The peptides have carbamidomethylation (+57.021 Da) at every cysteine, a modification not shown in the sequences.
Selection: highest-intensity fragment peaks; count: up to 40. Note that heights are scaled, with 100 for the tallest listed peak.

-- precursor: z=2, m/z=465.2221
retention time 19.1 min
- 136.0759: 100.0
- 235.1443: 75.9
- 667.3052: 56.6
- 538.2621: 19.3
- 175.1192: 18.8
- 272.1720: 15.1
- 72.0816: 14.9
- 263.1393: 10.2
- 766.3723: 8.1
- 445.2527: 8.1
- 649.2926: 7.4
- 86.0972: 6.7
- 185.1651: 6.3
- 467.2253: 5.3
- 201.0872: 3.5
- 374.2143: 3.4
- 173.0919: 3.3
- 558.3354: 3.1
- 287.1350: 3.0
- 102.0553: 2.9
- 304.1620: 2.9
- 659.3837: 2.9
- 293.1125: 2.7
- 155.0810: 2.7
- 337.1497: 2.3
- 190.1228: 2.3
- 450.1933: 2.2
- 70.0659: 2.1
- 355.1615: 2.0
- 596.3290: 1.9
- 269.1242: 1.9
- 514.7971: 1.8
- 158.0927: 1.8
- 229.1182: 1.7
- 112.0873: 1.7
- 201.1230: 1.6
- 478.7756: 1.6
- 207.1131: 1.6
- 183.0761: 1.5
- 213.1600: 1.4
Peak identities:
| m/z | ion |
|---|---|
| 175.12 | y1+ +R |
| 304.16 | y2+ +E |
| 467.23 | y3+ +Y |
| 538.26 | y4+ +A |
| 667.31 | y5+ +E |
| 766.37 | y6+ +V |
| 263.14 | b2+ +YV |
| 158.09 | y1-NH3+ |
| 287.14 | y2-NH3+ |
| 649.29 | y5-H2O+ |
| 235.14 | a2+ |
| 173.09 | internal EA-CO |
| 183.08 | internal EA-H2O |
| 201.09 | internal EA |
| 201.12 | internal VE-CO |
| 229.12 | internal VE |
| 293.11 | internal YE |
| 72.08 | imm. V |
| 102.06 | imm. E |
| 112.09 | imm. R-NH3 |
| 136.08 | imm. Y |
Sequences that fit:
1. YVEAYER [0.99]
Elemental formula: C42H60N10O14 | Calculated monoisotopic mass: 928.4290 Da | Matched intensity: 83% | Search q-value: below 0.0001 | Protein match: Phosphoribosylaminoimidazole-succinocarboxamide synthase (purC, Q0RB96) | Measured neutral mass: 928.430 Da | Residues whose order the peaks leave open: none

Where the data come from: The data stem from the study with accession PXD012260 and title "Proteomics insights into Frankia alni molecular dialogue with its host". Sample: Frankia alni ACN14a. Conditions of this sample: strain: ACN14a. Digest: trypsin. Source instrument: Q Exactive.